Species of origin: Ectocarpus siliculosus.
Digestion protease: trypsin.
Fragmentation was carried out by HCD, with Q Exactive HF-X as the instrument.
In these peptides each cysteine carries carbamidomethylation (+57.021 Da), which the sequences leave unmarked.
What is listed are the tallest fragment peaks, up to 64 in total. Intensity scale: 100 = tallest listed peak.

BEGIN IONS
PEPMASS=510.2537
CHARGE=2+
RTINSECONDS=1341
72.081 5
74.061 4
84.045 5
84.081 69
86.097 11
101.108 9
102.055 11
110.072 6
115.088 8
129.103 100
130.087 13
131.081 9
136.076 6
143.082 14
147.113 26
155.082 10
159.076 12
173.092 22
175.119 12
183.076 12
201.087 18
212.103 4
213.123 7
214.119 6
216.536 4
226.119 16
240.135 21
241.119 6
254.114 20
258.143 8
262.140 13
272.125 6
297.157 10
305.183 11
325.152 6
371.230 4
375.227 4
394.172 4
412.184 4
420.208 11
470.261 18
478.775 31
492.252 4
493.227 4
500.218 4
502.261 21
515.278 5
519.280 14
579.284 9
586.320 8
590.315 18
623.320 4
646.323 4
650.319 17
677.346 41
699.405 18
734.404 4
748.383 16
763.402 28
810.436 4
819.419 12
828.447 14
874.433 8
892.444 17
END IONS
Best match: EAAASAVDSAK
Probability correct: 99%
Alternatives: none in contention
Molecular formula: C41H70N12O18; Monoisotopic mass: 1018.4931 Da; Precursor error: -0.3 ppm; Share of listed intensity explained: 52%; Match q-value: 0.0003; Protein: Uncharacterized protein (Esi_0283_0013, D8LK88); Protein positions: 279-289; Precursor neutral mass: 1018.493 Da
Marked peaks: 72.081 (immonium V), 84.045 (immonium E-H2O), 84.081 (immonium K-NH3), 101.108 (immonium K), 102.055 (a1), 129.103 (y1-H2O), 130.087 (y1-NH3), 147.113 (y1), 173.092 (a2), 183.076 (b2-H2O), 201.087 (b2), 214.119 (internal-AAA), 254.114 (b3-H2O), 272.125 (b3), 305.183 (y3), 325.152 (b4-H2O), 412.184 (b5-H2O), 420.208 (y4), 519.280 (y5), 590.315 (y6), 677.346 (y7), 748.383 (y8), 819.419 (y9)
Probable co-eluting peptide: KELAGM(ox)IDK, 2+, precursor 510.77. Ions: 258.143 (b2), 262.140 (y2), 371.230 (b3), 375.227 (y3), 579.284 (y5), 646.323 (b6), 650.319 (y6), 763.402 (y7), 874.433 (b8), 892.444 (y8)